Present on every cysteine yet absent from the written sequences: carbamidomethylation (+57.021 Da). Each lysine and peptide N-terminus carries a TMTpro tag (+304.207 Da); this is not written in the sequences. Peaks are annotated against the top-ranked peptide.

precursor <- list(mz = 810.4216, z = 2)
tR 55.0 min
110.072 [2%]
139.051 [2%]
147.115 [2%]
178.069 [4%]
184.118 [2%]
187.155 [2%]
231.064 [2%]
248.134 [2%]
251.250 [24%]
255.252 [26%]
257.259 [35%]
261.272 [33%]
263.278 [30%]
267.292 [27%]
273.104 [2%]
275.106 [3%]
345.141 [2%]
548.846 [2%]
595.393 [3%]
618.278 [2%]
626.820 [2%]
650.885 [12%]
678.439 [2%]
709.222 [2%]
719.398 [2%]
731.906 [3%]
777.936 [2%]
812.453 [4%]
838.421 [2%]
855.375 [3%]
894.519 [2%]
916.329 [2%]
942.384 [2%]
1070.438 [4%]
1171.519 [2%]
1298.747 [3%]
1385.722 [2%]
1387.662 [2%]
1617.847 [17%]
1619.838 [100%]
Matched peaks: {"678.439": "y4", "894.519": "y6", "855.375": "b4", "942.384": "b5", "1070.438": "b7"}
First choice: TCCESAGVK, 90%
Molecular formula: C54[13C]14H116N14[15N]4O22S2
Bonds covered: 4 of 8
Protein match: Cyclic GMP-AMP synthase (Cgas, A0A8C2N0X9)
Species: Cricetulus griseus
Residues the ladder does not order: T1-C3, A6-G7, V8-K9

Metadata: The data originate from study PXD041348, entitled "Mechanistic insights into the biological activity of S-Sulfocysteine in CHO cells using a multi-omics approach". The sample was prepared from Cricetulus griseus. Sample details: run type: fraction series; strain: CHO-K1 GS; material: cells; extract: tryptic peptides, high pH reversed-phase fraction; fraction: fraction 2. Protease: trypsin. Data were collected on timsTOF Pro.